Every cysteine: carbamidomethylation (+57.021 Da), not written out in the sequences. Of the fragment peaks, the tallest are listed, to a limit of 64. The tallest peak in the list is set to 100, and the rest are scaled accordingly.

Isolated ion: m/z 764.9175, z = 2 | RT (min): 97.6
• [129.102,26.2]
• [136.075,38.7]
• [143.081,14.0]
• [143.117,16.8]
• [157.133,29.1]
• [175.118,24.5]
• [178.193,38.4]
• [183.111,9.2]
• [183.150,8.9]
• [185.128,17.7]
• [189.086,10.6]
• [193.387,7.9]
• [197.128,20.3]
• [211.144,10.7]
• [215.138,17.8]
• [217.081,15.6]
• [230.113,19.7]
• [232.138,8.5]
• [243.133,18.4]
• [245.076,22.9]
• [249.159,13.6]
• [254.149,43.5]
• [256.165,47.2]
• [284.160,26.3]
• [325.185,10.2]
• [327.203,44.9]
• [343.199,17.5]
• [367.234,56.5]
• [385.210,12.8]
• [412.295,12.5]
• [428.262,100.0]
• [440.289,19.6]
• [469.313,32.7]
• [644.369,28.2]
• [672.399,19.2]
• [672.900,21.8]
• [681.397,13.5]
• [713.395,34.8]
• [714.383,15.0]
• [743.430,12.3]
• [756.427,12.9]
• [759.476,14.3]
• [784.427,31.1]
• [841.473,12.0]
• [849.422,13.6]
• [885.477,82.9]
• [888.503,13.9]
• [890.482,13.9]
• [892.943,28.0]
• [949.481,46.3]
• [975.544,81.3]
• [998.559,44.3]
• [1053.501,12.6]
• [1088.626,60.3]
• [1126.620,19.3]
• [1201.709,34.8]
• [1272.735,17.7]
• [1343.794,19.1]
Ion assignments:
* 175.118 = y1 +R
* 232.138 = y2 +G
* 428.262 = y4 +PV
* 713.395 = y7 +GLD
* 784.427 = y8 +A
* 885.477 = y9 +T
* 998.559 = y10 +I
* 1126.620 = y11 +Q
* 189.086 = b2 +ST
* 644.369 = b6
* 284.160 = b3-H2O
* 385.210 = b4-H2O
* 230.113 = int TAG
* 254.149 = int PVG
* 325.185 = int LTQ-H2O
* 343.199 = int LTQ
Best candidate: STLTQITAGLDPVGR (99%)
Mods: none
Theoretical neutral mass: 1527.8257 Da
Explained intensity: 34%
Cleavages seen: 9 of 14
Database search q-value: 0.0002
Protein: Guanine nucleotide-binding protein G(I)/G(S)/G(T) subunit beta-2 (GNB2, P62879)
Position in protein: 28-42
Organism: Homo sapiens
Peptide ends: one end was not made by the enzyme
Residues the ladder does not order: S1-T2, L3-T4, G9-D11, P12-V13

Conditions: The sample was sourced from Homo sapiens. Sample details: material: retinal pigment epithelium, organelle-enriched fraction; clinical group: no AMD (Minnesota Grading System stage 1). The digesting enzyme was trypsin. Instrument = Orbitrap Fusion Lumos.